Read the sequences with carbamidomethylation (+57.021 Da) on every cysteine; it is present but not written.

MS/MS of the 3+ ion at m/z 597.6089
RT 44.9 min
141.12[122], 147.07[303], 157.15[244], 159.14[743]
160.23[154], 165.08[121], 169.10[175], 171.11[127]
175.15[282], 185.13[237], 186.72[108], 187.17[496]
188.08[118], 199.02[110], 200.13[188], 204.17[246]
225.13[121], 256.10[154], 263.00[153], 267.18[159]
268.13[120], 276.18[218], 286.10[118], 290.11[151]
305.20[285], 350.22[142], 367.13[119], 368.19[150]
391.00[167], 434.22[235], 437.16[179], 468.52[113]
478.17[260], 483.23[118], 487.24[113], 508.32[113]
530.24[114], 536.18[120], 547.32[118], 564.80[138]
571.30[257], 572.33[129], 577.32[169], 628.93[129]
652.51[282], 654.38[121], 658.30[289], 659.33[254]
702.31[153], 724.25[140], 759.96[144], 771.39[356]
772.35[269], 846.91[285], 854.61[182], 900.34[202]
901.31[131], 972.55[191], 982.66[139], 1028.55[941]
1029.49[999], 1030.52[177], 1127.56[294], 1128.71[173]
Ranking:
* VSSDM[Oxidation]QVGAELSHETGK, probability 99%
Molecular formula: C72H119N21O30S; Error: -5.8 ppm; Intensity explained: 43%; Bond coverage: 13 of 16; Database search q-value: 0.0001; From protein: Uncharacterized protein (AB1Y20_001295, A0AB34K7E0); Protein's organism: Prymnesium parvum; Observed mass: 1789.805 Da; Order not shown by the fragments: V1-S2, S3-D4, G8-A9
Peak annotations: 147.07 y1, 159.14 a2, 169.10 b2-H2O, 187.17 b2, 204.17 y2, 256.10 b3-H2O, 286.10 y5++, 305.20 y3, 434.22 y4, 437.16 b9-H2O++, 536.18 b5, 571.30 y5, 572.33 y5 isotope, 658.30 y6, 702.31 y13++, 771.39 y7, 900.34 y8, 901.31 y8 isotope, 1028.55 y10, 1127.56 y11, 1128.71 y11 isotope

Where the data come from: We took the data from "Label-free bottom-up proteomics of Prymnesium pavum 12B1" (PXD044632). Sample origin: Prymnesium parvum. Sample details: strain: 12B1; material: lyophilized cell pellet; extract: tryptic peptides (urea/SDS lysate). Protein digestion was performed with trypsin. Mass spectrometer: Orbitrap Fusion. Fragmentation method: HCD. Low-resolution MS/MS; allow 0.5 m/z on fragment masses.